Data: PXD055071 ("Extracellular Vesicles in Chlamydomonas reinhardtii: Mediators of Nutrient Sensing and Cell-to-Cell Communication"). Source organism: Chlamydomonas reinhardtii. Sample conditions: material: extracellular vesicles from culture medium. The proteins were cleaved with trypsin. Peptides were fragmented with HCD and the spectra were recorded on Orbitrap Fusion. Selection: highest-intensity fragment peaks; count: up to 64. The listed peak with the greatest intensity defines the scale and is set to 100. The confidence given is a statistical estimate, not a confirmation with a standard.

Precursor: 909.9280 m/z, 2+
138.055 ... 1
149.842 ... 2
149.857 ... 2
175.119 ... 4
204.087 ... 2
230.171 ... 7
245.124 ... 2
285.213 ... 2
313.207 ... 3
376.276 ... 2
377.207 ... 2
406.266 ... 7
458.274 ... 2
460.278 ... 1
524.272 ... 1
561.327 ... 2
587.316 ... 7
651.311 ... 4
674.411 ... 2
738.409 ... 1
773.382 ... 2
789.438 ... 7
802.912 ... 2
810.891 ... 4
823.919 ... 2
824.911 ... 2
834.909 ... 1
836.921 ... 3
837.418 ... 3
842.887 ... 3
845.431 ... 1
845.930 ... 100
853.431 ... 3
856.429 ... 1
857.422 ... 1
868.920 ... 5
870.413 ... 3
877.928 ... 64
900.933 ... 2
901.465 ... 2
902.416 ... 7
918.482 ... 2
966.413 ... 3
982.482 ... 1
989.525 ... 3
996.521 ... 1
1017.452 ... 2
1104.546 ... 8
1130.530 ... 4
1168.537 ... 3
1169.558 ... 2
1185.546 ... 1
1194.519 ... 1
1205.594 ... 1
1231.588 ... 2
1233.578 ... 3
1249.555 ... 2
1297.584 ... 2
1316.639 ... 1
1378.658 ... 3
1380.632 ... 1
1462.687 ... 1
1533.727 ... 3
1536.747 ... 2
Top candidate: (tmt)-M(ox)FTLDEADEM(ox)LSR
Posterior probability: 90%
Precursor error: +2.0 ppm; Cleavages seen: 9 of 12; Species: Chlamydomonas reinhardtii; Order taken from the database: A7-D8, M10-S12
Interpreted peaks:
138.055 ... 1 "unassigned"
149.842 ... 2 "unassigned"
149.857 ... 2 "unassigned"
175.119 ... 4 "y_1"
204.087 ... 2 "unassigned"
230.171 ... 7 "whole tag"
245.124 ... 2 "y_2-NH3"
285.213 ... 2 "unassigned"
313.207 ... 3 "unassigned"
376.276 ... 2 "unassigned"
377.207 ... 2 "b_1"
406.266 ... 7 "unassigned"
458.274 ... 2 "y_4-CH4SO"
460.278 ... 1 "b_2-CH4SO"
524.272 ... 1 "b_2"
561.327 ... 2 "unassigned"
587.316 ... 7 "y_5-CH4SO"
651.311 ... 4 "y_5"
674.411 ... 2 "unassigned"
738.409 ... 1 "b_4"
773.382 ... 2 "y_7-CH4SO"
789.438 ... 7 "b_5-CH4SO"
802.912 ... 2 "unassigned"
810.891 ... 4 "unassigned"
823.919 ... 2 "unassigned"
824.911 ... 2 "unassigned"
834.909 ... 1 "unassigned"
836.921 ... 3 "unassigned"
837.418 ... 3 "unassigned"
842.887 ... 3 "unassigned"
845.431 ... 1 "unassigned"
845.930 ... 100 "unassigned"
853.431 ... 3 "b_5"
856.429 ... 1 "unassigned"
857.422 ... 1 "unassigned"
868.920 ... 5 "unassigned"
870.413 ... 3 "unassigned"
877.928 ... 64 "parent-CH4SO++"
900.933 ... 2 "parent-H2O++"
901.465 ... 2 "unassigned"
902.416 ... 7 "y_8-CH4SO"
918.482 ... 2 "unassigned"
966.413 ... 3 "y_8"
982.482 ... 1 "b_6"
989.525 ... 3 "unassigned"
996.521 ... 1 "unassigned"
1017.452 ... 2 "y_9-CH4SO"
1104.546 ... 8 "b_8-CH4SO"
1130.530 ... 4 "y_10-CH4SO"
1168.537 ... 3 "b_8"
1169.558 ... 2 "unassigned"
1185.546 ... 1 "unassigned"
1194.519 ... 1 "y_10"
1205.594 ... 1 "unassigned"
1231.588 ... 2 "unassigned"
1233.578 ... 3 "b_9-CH4SO"
1249.555 ... 2 "unassigned"
1297.584 ... 2 "b_9"
1316.639 ... 1 "unassigned"
1378.658 ... 3 "unassigned"
1380.632 ... 1 "unassigned"
1462.687 ... 1 "unassigned"
1533.727 ... 3 "unassigned"
1536.747 ... 2 "unassigned"